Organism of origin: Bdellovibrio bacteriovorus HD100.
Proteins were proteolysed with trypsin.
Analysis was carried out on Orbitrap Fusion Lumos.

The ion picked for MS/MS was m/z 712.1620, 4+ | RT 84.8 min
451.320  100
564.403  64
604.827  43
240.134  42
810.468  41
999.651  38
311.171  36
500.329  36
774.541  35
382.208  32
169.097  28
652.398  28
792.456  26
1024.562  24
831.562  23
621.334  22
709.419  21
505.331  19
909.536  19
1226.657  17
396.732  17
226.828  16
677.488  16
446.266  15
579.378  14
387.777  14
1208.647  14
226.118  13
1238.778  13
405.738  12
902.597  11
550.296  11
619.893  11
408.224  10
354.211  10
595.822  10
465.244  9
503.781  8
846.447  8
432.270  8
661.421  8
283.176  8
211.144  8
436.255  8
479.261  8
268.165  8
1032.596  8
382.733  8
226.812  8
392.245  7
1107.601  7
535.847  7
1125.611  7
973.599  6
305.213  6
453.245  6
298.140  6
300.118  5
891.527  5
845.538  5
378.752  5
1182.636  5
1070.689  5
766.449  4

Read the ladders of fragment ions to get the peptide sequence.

The 4+ precursor at m/z 712.1620 corresponds to a neutral mass of 2844.619 Da.

y ladder from the C-terminus, baseline water + proton = 19.018:
y1 451.320: +432.302 = K(+304.21)
y2 564.403: +113.083 = L/I
y3 677.488: +113.085 = L/I
y4 774.541: +97.053 = P
y5 831.562: +57.021 = G
y6 902.597: +71.035 = A
y7 999.651: +97.054 = P
y8 1070.689: +71.038 = A
y10 1238.778: +168.089 = maybe A + P; order not shown
Delta mass, final y ion to intact peptide (MH+): 1606.85 = an open gap

Beginning at a proton (1.007), read the b ions from the N-terminus:
b1 392.245: +391.238 = S with the terminal +304.21
b2 505.331: +113.086 = L/I
b3 652.398: +147.067 = F
b4 709.419: +57.021 = G
b5 810.468: +101.049 = T
b6 909.536: +99.068 = V
b7 1024.562: +115.026 = D
b8 1125.611: +101.049 = T
b9 1226.657: +101.046 = T

From b 1226.657, y 1238.778 and the neutral mass: 381.20 = an open gap

So far the sequence reads [TMTpro]-SLFGTVDTT{381.20}{168.089}APAGPLLK[TMTpro], with masses in place of the unread parts. L stands for leucine or isoleucine, which have the same mass.

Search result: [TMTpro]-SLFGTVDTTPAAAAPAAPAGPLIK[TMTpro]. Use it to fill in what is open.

381.20 Da is PAAAA, whose residues add up to 381.201.
168.089 Da is PA, whose residues add up to 168.090.
Total: 2844.625 Da calculated, 2844.619 Da from the precursor.

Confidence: near certain, 99%
Annotated peaks:
451.320  y1 +K[TMTpro]
564.403  y2 +I
677.488  y3 +L
774.541  y4 +P
387.777  y4^2
831.562  y5 +G
902.597  y6 +A
999.651  y7 +P
500.329  y7^2
1070.689  y8 +A
535.847  y8^2
1238.778  y10 +PA
619.893  y10^2
392.245  b1 +[TMTpro]-S
505.331  b2 +L
652.398  b3 +F
709.419  b4 +G
810.468  b5 +T
909.536  b6 +V
1024.562  b7 +D
1125.611  b8 +T
1226.657  b9 +T
792.456  b5-H2O
891.527  b6-H2O
1107.601  b8-H2O
1208.647  b9-H2O
169.097  int. PA
211.144  int. PL
226.118  int. PAG
240.134  int. PAA
268.165  int. GPL
311.171  int. PAAA
382.208  int. PAAAA
408.224  int. PAAPA
436.255  int. PAGPL
465.244  int. PAAPAG
479.261  int. PAAAAP
305.213  intact tag